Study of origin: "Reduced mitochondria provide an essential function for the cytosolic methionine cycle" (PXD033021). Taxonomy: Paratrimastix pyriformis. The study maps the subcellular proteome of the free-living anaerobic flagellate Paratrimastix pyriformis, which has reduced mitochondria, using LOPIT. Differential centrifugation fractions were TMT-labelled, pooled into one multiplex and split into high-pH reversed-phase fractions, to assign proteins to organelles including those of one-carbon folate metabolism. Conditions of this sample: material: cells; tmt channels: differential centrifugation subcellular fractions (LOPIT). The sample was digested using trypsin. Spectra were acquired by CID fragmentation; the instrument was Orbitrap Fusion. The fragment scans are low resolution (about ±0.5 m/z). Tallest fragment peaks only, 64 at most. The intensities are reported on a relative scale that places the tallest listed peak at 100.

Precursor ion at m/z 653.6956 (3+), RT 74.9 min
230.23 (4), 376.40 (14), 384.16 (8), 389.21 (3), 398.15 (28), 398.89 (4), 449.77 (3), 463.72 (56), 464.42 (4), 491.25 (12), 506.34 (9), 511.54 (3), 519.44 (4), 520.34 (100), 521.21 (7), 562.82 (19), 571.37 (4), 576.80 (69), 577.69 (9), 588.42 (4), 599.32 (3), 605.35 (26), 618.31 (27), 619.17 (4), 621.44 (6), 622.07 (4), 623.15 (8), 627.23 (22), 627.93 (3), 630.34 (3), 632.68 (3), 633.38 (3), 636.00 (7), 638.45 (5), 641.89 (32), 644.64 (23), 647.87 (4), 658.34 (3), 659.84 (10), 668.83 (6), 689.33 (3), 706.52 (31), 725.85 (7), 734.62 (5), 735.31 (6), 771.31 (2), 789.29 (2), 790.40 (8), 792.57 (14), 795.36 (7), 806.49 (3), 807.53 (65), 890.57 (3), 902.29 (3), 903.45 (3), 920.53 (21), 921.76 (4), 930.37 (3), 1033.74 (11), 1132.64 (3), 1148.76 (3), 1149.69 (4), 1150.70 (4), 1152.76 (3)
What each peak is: y1+ = 376.40 | b5++ = 398.15 | b6++ or y10+++ = 463.72 | y2+ = 491.25 | b7++ = 520.34 | b3+ = 571.37 | b8++ = 576.80 | y3+ = 605.35 | b9-H2O++ = 618.31 | b9++ = 627.23 | b4+ = 658.34 | y4+ = 706.52 | b12++ = 792.57 | b5+ = 795.36 | y5+ = 807.53 | y6+ = 920.53 | y7+ = 1033.74 | b8+ = 1152.76
Potential peptides:
  (+229.16)-INNSHMLITTNDK(+229.16) (prob. 99%)
Modified residues: a TMT 6/10/11-plex tag on the N-terminus and a TMT 6/10/11-plex tag on K13; Calculated mass: 1958.0661 Da; Mass error: -0.6 ppm; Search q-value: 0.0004; Observed mass: 1958.065 Da; Stretches of unproven order: I1-N3